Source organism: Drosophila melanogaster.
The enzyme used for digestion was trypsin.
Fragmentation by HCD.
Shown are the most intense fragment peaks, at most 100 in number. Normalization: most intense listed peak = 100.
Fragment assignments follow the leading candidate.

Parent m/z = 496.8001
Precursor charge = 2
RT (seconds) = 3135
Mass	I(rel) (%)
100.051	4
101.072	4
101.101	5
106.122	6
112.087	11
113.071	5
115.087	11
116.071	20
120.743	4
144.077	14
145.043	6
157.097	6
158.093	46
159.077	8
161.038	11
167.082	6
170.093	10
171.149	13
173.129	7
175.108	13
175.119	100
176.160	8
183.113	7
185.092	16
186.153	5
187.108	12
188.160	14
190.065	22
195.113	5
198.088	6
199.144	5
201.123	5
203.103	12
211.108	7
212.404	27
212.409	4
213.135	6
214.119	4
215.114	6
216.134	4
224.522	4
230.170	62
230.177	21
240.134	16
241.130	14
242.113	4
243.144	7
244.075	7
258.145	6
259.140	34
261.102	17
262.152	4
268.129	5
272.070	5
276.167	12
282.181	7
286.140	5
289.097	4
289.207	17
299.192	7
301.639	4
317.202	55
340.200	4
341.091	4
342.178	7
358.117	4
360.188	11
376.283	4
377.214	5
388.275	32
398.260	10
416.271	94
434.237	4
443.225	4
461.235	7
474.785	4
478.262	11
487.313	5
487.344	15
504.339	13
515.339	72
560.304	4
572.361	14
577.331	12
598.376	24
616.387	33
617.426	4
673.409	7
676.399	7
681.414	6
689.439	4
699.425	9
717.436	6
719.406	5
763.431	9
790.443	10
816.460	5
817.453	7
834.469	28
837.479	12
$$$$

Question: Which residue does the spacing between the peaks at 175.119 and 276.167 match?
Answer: The residue matching the gap of 101.048 is threonine (T), residue mass 101.048.

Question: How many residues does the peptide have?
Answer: A total of 7 residues.

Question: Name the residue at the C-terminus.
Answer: Arginine (R).

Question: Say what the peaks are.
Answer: 175.119 y1 +R | 276.167 y2 +T | 377.214 y3 +T | 478.262 y4 +T | 577.331 y5 +V | 676.399 y6 +V | 317.202 b1 +[+229.1629]-S | 416.271 b2 +V | 515.339 b3 +V | 616.387 b4 +T | 717.436 b5 +T | 158.093 y1-NH3 | 259.140 y2-NH3 | 360.188 y3-NH3 | 461.235 y4-NH3 | 560.304 y5-NH3 | 398.260 b2-H2O | 598.376 b4-H2O | 699.425 b5-H2O | 289.207 a1 | 388.275 a2 | 487.344 a3 | 689.439 a5 | 171.149 internal VV-CO | 173.129 internal VT-CO | 175.108 internal TT-CO | 183.113 internal VT-H2O | 185.092 internal TT-H2O | 199.144 internal VV | 201.123 internal VT | 203.103 internal TT | 112.087 R-NH3 immonium | 230.170 whole tag

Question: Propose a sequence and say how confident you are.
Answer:
#1 [+229.1629]-SVVTTTR: 99%